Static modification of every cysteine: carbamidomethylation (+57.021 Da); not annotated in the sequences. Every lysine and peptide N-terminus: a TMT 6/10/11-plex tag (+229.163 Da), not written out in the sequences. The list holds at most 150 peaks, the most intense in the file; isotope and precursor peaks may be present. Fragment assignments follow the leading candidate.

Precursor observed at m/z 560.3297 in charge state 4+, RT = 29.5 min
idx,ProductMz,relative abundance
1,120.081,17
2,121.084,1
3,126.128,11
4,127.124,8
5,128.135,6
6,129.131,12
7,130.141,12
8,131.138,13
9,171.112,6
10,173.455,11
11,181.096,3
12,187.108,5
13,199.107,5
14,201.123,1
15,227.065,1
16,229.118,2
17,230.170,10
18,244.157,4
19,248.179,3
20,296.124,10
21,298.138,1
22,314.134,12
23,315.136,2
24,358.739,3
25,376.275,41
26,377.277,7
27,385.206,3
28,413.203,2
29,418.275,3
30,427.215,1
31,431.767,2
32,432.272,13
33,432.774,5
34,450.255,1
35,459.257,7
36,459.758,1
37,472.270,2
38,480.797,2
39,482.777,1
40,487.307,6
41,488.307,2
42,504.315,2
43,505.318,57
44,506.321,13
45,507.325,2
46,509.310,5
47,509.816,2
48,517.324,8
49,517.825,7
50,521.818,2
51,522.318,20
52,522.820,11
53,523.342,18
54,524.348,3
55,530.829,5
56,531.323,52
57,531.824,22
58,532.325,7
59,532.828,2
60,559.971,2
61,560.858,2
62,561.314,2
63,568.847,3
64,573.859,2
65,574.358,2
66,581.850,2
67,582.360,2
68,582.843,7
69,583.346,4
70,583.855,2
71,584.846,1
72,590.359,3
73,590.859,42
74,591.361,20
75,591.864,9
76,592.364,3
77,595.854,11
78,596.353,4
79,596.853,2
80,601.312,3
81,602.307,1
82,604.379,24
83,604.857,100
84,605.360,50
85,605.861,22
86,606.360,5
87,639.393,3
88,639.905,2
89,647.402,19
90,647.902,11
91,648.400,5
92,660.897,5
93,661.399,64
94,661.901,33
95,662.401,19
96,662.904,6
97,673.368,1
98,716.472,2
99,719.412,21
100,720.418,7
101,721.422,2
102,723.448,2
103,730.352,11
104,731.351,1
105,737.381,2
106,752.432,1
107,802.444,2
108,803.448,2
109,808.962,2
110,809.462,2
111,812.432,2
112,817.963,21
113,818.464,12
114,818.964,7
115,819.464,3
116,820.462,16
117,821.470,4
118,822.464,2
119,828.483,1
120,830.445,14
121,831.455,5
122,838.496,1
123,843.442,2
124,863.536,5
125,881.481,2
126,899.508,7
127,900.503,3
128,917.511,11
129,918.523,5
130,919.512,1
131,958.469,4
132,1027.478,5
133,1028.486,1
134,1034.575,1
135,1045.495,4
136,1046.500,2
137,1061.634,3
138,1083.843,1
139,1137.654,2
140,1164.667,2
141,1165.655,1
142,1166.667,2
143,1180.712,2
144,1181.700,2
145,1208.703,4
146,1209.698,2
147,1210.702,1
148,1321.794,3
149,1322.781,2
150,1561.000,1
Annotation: b6++ 604.857 | b7++ 661.399 | y2 505.318 | b5++ 531.323 | b6++ 13C 605.360 | y1 376.275 | b7++ 13C 661.901 | y3 604.379 | b5++ 13C 531.824 | b6++ 13C2 605.861 | y4 719.412 | b10++ 817.963 | b5-H2O++ 522.318 | b7++ 13C2 662.401 | F immonium 120.081 | y5 820.462 | reporter 131.138 | b3++ 432.272 | y2 13C 506.321 | reporter 130.141 | int. PTD 314.134 | reporter 129.131 | b10++ 13C 818.464 | b5-H2O++ 13C 522.820 | reporter 126.128 | y6 917.511 | b6-H2O++ 595.854 | int. PTD-H2O 296.124 | cleaved tag 230.170 | reporter 127.124 | y6-H2O 899.508 | b10++ 13C2 818.964 | b5++ 13C2 532.325 | y1 13C 377.277 | y6++ 459.257 | y4 13C 720.418 | reporter 128.135 | y2-H2O 487.307 | int. PT-CO 171.112 | b7++ 13C3 662.904 | b6++ 13C3 606.360 | int. PT 199.107 | b3++ 13C 432.774 | b3 863.536 | y5 13C 821.470 | b6-H2O++ 13C 596.353 | y2-H2O++ 244.157 | b6 1208.703 | int. PT-H2O 181.096 | b2++ 358.739 | b5 1061.634 | b7 1321.794 | b10++ 13C3 819.464 | b6-H2O++ 13C2 596.853 | y2 13C2 507.325 | b10-H2O++ 808.962 | int. VE 229.118 | b6 13C 1209.698 | y4 13C2 721.422 | b5++ 13C3 532.828 | b10-H2O++ 13C 809.462 | b4++ 480.797 | int. PTD 13C 315.136 | y2-H2O 13C 488.307 | int. PTDV 413.203 | y5-H2O 802.444 | b2 716.472 | a6 1180.712 | y6-H2O++ 450.255 | b6 13C2 1210.702 | int. LPTD 427.215 | F immonium 13C 121.084 | y6++ 13C 459.758 | int. VE-CO 201.123
Sequences that fit:
#1 EKFPTFLPTDVEK - 99%
Modifications: only the fixed ones | Formula: C97[13C]12H171N18[15N]3O28 | Calculated mass: 2237.2916 Da | Error: -0.9 ppm | Intensity explained: 73% | Backbone bonds with an ion: 11 of 12 | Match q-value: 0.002 | Observed mass: 2237.290 Da | Residues the ladder does not order: E1-K2

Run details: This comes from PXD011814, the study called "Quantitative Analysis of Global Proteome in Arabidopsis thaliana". The sample originates from Arabidopsis thaliana. Recorded for this sample: material: seedling. Proteins were cut into peptides with trypsin. Instrument and fragmentation method: Q Exactive, HCD.